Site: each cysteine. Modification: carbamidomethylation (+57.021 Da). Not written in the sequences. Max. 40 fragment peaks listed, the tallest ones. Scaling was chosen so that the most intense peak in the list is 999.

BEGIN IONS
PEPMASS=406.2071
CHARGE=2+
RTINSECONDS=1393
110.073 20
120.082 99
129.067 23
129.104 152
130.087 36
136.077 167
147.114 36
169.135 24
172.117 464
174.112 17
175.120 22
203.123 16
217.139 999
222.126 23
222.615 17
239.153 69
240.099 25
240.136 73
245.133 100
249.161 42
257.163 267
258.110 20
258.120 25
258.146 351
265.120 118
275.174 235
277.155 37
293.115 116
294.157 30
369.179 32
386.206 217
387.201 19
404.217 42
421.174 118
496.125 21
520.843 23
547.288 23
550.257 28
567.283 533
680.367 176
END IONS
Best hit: MIYEQK
Confidence in the match: high
PTMs: none
Chemical formula: C36H58N8O11S
Calculated monoisotopic mass: 810.3946 Da
Mass error: +6.2 ppm
Intensity explained: 79%
Protein match: Ubiquitin carboxyl-terminal hydrolase isozyme L5 (UCHL5, Q9Y5K5)
Position in protein: 229-234
Observed mass: 810.400 Da
Residues the ladder does not order: none
Labelled peaks: y1 147.114, y2 275.174, y3 404.217, y4 567.283, y5 680.367, b2 245.133, y1-18 129.104, y1-17 130.087, y2-18 257.163, y2-17 258.146, y3-18 386.206, y4-17 550.257, a2 217.139, int EQ-18 240.099, int IY-28 249.161, int EQ 258.110, int YE-28 265.120, int IY 277.155, int YE 293.115, int YEQ 421.174, Y immonium 136.077

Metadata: Derived from Homo sapiens. The sample was digested using trypsin. Peptide fragmentation: HCD.